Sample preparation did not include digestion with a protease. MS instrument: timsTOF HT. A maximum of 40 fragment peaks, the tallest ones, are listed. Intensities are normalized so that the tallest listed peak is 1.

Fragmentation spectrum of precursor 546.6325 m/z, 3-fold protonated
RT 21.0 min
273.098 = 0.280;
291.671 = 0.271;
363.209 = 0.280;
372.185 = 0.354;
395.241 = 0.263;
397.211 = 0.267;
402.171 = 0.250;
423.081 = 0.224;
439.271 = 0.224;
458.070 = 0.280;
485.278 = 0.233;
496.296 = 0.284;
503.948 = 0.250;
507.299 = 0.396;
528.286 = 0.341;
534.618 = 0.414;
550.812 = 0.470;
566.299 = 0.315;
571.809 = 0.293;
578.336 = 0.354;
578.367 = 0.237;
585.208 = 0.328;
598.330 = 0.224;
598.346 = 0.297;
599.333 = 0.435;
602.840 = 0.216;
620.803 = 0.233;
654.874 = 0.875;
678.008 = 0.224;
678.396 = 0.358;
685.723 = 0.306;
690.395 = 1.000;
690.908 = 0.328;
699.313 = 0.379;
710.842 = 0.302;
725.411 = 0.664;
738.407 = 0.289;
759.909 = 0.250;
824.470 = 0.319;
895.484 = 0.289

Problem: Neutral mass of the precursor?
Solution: It comes to 1636.876 Da, via (m/z − 1.00728) × 3.

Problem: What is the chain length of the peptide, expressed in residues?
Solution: The peptide has 15 residues.

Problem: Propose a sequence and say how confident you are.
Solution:
* EEALGDKAVFAGRKF (high)

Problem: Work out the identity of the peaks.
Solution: 690.395 -> y13(2+) | 654.874 -> y12(2+) | 725.411 -> y6 | 507.299 -> y4 | 372.185 -> b7(2+) | 578.336 -> y5 | 824.470 -> y7 | 566.299 -> b11(2+) | 363.209 -> y6(2+) | 598.330 -> y11(2+)

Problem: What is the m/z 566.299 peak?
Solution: You are looking at b11(2+) at m/z 566.299, which corresponds to the first 11 residues (EEALGDKAVFA), charge 2+.

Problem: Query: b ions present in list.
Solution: b7 and b11.

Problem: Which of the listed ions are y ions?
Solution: y4, y5, y6, y7, y11, y12 and y13.

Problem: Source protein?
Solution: Beta-enolase (Eno3, P21550), residues 414 to 428.